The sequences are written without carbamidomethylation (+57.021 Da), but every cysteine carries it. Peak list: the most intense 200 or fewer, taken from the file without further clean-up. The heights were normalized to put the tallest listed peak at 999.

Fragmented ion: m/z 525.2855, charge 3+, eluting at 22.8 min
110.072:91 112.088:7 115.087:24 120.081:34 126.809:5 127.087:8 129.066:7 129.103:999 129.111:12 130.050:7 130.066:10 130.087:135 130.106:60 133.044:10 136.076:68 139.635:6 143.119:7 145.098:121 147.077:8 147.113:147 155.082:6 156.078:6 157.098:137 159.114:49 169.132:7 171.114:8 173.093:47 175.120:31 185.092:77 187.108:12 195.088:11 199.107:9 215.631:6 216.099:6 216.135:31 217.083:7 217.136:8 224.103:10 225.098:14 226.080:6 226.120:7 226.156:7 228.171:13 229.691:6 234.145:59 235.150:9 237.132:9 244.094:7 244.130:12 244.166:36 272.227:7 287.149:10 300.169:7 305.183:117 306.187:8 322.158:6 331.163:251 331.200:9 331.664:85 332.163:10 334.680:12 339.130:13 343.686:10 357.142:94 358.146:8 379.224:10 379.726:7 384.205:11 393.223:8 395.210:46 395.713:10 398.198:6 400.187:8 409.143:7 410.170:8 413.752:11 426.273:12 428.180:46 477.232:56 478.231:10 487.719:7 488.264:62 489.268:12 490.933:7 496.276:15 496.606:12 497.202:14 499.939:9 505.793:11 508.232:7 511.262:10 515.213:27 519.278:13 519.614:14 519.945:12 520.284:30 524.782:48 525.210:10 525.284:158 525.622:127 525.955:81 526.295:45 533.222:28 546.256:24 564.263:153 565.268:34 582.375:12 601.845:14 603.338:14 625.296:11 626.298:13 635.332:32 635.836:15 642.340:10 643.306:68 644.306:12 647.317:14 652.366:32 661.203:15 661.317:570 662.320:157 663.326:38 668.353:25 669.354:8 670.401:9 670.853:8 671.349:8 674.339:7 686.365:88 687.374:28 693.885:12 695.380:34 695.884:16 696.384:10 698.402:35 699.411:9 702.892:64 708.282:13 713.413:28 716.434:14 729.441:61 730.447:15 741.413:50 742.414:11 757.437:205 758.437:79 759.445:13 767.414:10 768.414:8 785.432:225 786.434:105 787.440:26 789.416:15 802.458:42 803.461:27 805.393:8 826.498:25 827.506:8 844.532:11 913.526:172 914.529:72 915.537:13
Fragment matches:
147.113 y1
234.145 y2
305.183 y3
477.232 y5
564.263 y6
661.317 y7
331.163 y7^2
789.416 y8
395.210 y8^2
695.380 y13^2
496.276 y14^3
185.092 b2
488.264 b4
686.365 b6
343.686 b6^2
785.432 b7
393.223 b7^2
913.526 b8
505.793 b9^2
635.332 b12^2
670.853 b13^2
129.103 y1-H2O
130.087 y1-NH3
216.135 y2-H2O
546.256 y6-H2O
643.306 y7-H2O
322.158 y7-H2O^2
668.353 b6-H2O
334.680 b6-H2O^2
157.098 a2
757.437 a7
519.278 prec-H2O^3
519.614 prec-NH3^3
525.284 prec^3
171.114 int. PT-CO
199.107 int. PT
226.156 int. KP
228.171 int. VK
244.094 int. GDA
357.142 int. PSGD
426.273 int. PTVK
428.180 int. PSGDA
515.213 int. PSGDAS
698.402 int. PFRPTV
112.088 immonium R-NH3
120.081 immonium F
217.136 y2-H2O M+1
235.150 y2 M+1
306.187 y3 M+1
331.664 y7^2 M+1
332.163 y7^2 M+2
358.146 int. PSGD M+1
395.713 y8^2 M+1
478.231 y5 M+1
489.268 b4 M+1
496.606 y14^3 M+1
519.945 prec-NH3^3 M+1
525.622 prec^3 M+1
525.955 prec^3 M+2
565.268 y6 M+1
635.836 b12^2 M+1
644.306 y7-H2O M+1
662.320 y7 M+1
663.326 y7 M+2
669.354 b6-H2O M+1
671.349 b13^2 M+1
687.374 b6 M+1
695.884 y13^2 M+1
696.384 y13^2 M+2
699.411 int. PFRPTV M+1
758.437 a7 M+1
759.445 a7 M+2
786.434 b7 M+1
787.440 b7 M+2
914.529 b8 M+1
915.537 b8 M+2
Sequence: SPFRPTVKPSGDASK, 0.99
Mods: none | Calculated monoisotopic mass: 1572.8260 Da | Mass error: +5.5 ppm | Cleavages seen: 11 of 14 | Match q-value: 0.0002 | Source protein: Calponin-homology (CH) domain-containing protein (NEMVEDRAFT_v1g239614, A7RNL3) | Protein positions: 1854-1868 | Observed mass: 1572.835 Da | Residues the ladder does not order: F3-R4, P5-T6, G11-D12

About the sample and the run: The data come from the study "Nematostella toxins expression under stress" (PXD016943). Species sampled: Nematostella vectensis. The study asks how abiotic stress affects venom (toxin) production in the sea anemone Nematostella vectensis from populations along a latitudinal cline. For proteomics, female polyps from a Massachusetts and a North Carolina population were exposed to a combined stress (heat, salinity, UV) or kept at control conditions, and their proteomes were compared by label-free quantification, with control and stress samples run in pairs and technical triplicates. Experimental condition: material: whole polyps (3 females pooled); strain: North Carolina population; treatment: control (20 °C, normal conditions). Protein digestion was performed with trypsin. Fragmentation: HCD; instrument: Q Exactive.